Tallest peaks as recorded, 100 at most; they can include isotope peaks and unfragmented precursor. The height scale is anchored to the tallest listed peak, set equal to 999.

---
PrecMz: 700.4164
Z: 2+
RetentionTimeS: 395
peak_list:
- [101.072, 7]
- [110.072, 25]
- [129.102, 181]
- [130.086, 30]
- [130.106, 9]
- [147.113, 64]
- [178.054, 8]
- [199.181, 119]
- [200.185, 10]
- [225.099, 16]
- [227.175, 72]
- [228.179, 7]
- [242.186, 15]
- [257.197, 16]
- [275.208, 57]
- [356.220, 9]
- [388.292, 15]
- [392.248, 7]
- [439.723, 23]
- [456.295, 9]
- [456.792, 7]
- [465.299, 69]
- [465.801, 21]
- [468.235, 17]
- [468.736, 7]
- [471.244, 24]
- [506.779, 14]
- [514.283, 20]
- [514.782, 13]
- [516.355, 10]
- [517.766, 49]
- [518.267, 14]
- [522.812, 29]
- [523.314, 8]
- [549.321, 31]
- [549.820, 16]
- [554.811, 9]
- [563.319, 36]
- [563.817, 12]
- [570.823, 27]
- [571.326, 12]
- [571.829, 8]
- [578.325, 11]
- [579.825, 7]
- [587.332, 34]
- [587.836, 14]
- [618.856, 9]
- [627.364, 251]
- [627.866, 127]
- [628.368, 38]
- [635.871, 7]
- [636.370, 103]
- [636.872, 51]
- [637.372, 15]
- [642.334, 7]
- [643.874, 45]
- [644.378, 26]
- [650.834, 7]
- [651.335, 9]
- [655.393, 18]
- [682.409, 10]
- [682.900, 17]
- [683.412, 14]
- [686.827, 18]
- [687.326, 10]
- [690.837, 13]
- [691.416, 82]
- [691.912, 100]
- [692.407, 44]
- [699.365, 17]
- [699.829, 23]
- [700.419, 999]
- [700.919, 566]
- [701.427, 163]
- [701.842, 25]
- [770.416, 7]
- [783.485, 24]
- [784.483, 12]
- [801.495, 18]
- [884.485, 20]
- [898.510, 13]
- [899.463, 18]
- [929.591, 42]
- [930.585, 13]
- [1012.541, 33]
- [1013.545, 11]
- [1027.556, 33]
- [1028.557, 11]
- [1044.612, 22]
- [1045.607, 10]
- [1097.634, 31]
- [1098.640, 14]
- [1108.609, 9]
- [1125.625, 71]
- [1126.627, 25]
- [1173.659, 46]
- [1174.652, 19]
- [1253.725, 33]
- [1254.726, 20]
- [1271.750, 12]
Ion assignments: y1 +K at 147.113, y2 +K at 275.208, y3 +L at 388.292, y4 +Q at 516.355, y6 +RE at 801.495, y7 +K at 929.591, y7 2+ at 465.299, y8 +D at 1044.612, y8 2+ at 522.812, y9 +E at 1173.659, y9 2+ at 587.332, y10 2+ +L at 643.874, b2 +LL at 227.175, b3 +E at 356.220, b4 +D at 471.244, b7 +KRE at 884.485, b8 +Q at 1012.541, b8 2+ at 506.779, b9 +L at 1125.625, b9 2+ at 563.319, b10 +K at 1253.725, b10 2+ at 627.364, y1-H2O at 129.102, y1-NH3 at 130.086, y2-H2O at 257.197, y6-H2O at 783.485, y6-H2O 2+ at 392.248, y7-H2O 2+ at 456.295, y9-H2O 2+ at 578.325, b9-NH3 at 1108.609, b10-NH3 2+ at 618.856, a2 at 199.181, a9 at 1097.634, p-H2O 2+ at 691.416, p-NH3 2+ at 691.912, p 2+ at 700.419, internal LK at 242.186, immonium Q at 101.072, y1-H2O M+1 at 130.106, a2 M+1 at 200.185, b2 M+1 at 228.179, y7-H2O 2+ M+1 at 456.792, y7 2+ M+1 at 465.801, y8 2+ M+1 at 523.314, b9 2+ M+1 at 563.817, y9 2+ M+1 at 587.836, b10 2+ M+1 at 627.866, b10 2+ M+2 at 628.368, y10 2+ M+1 at 644.378, p-NH3 2+ M+1 at 692.407, p 2+ M+1 at 700.919, p 2+ M+2 at 701.427, y6-H2O M+1 at 784.483, b8 M+1 at 1013.545, y8 M+1 at 1045.607, a9 M+1 at 1098.640, b9 M+1 at 1126.627, y9 M+1 at 1174.652, b10 M+1 at 1254.726
Best hit: LLEDKREQLKK, probability 0.99
Error: -0.9 ppm | Bond coverage: 9 of 10 | Species: Homo sapiens | Precursor neutral mass: 1398.818 Da | Residues the ladder does not order: R6-E7

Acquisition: The sample derives from Homo sapiens. The peptides come from proteins digested with trypsin. MS/MS fragmentation: HCD.